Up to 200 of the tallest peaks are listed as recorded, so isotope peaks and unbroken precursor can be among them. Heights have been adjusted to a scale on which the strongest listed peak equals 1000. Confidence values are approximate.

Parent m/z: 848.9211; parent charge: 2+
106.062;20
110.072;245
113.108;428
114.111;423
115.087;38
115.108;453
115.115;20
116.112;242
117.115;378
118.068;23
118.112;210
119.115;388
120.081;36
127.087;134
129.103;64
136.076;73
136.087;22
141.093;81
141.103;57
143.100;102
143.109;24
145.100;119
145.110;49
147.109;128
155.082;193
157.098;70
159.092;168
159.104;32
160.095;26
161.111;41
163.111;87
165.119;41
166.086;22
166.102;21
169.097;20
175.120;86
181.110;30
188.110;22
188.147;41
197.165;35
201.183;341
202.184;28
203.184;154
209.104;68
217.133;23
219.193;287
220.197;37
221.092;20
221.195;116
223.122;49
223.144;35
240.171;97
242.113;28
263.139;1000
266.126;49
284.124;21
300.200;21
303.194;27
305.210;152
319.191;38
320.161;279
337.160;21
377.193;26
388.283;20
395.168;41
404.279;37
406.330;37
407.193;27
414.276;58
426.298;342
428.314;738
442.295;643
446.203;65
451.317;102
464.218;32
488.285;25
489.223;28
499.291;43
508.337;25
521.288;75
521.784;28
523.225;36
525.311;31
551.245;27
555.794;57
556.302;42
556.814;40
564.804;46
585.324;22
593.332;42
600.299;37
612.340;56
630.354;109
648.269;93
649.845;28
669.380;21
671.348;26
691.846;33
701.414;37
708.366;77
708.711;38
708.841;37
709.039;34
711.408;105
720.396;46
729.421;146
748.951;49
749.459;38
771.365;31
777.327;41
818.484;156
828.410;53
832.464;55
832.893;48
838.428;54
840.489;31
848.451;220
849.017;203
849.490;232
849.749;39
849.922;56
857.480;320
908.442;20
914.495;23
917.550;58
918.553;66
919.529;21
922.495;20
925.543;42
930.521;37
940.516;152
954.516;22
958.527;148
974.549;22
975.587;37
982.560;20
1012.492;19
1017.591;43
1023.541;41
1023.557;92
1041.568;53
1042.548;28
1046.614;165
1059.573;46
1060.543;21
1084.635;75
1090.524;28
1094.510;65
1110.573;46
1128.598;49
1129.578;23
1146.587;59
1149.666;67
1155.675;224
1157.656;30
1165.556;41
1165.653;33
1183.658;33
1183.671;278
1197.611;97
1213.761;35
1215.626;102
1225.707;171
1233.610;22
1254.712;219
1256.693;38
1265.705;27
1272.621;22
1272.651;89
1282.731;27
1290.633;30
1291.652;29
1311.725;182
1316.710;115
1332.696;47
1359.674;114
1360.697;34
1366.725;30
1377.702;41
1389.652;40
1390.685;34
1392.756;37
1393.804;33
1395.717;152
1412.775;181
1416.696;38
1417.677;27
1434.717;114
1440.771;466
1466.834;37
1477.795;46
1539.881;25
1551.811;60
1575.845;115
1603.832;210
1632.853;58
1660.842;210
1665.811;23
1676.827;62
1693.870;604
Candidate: [iTRAQ8plex]-HTSVQTTSSGSGPF
Posterior probability: 99%
Modified residues: an iTRAQ 8-plex tag on the N-terminus; Theoretical neutral mass: 1695.8371 Da; Share of listed intensity explained: 33%; Bond coverage: 11 of 13; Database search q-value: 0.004; Source protein: Fibronectin (FN1, P02751); Location: 273-286; Cleavage: one end was not made by the enzyme
Peaks accounted for:
110.072,immonium H
113.108,tag reporter
114.111,tag reporter
115.108,tag reporter
115.115,tag reporter
116.112,tag reporter
117.115,tag reporter
118.112,tag reporter
119.115,tag reporter
166.086,y1
242.113,int SGP
263.139,y2
320.161,y3
407.193,y4
414.276,a1
446.203,y5-H2O
464.218,y5
521.288,b7-H2O²⁺
525.311,b2-H2O
551.245,y6
564.804,b8-H2O²⁺
612.340,b3-H2O
630.354,b3
711.408,b4-H2O
729.421,b4
857.480,b5
940.516,b6-H2O
958.527,b6
1041.568,b7-H2O
1042.548,b7-NH3
1059.573,b7
1128.598,b8-H2O
1129.578,b8-NH3
1215.626,b9-H2O
1272.651,b10-H2O
1359.674,b11-H2O
1377.702,b11
1416.696,b12-H2O
1417.677,b12-NH3
1434.717,b12

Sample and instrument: The analysed material came from Homo sapiens. Sample conditions: material: wound scraping; clinical group: neuropathic diabetic foot ulcer. Digested with trypsin. Mass spectrometer: Q Exactive. Peaks come from MaxQuant's processed lists, in which most multiply charged fragments are given as 1+.